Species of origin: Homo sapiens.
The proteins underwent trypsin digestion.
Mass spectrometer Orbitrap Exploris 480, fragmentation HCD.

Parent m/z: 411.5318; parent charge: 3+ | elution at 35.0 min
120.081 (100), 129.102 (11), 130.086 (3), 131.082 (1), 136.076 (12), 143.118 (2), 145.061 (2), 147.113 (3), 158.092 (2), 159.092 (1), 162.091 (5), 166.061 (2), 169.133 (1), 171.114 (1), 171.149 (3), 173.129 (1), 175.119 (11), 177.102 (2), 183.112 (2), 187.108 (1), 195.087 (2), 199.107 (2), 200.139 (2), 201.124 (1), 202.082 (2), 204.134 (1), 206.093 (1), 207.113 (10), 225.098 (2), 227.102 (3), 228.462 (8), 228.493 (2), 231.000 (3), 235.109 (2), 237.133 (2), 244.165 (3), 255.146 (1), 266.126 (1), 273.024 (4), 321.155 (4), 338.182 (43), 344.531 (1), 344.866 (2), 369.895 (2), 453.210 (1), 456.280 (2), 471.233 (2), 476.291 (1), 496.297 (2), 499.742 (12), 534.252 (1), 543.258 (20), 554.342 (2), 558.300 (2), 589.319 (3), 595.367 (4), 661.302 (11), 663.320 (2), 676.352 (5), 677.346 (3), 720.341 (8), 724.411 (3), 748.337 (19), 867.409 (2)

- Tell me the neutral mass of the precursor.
  From (m/z − 1.00728) × 3 we get 1231.574 Da.

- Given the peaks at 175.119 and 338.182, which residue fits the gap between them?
  The spacing of 163.063 matches tyrosine (Y), whose residue mass is 163.063.

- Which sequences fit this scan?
  1. FSGGFGARDYR (0.99)

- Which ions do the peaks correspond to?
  {"120.081": "immonium F", "136.076": "immonium Y", "145.061": "internal-SG", "158.092": "y1-NH3", "175.119": "y1", "202.082": "internal-SGG", "207.113": "a2", "235.109": "b2", "321.155": "y2-NH3", "338.182": "y2", "453.210": "y3", "471.233": "y8++", "499.742": "y9++", "534.252": "y10-H2O++", "543.258": "y10++", "663.320": "y5-NH3", "720.341": "y6-NH3", "867.409": "y7-NH3"}

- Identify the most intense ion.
  Peak at m/z 120.081, assigned immonium F: the immonium ion of phenylalanine.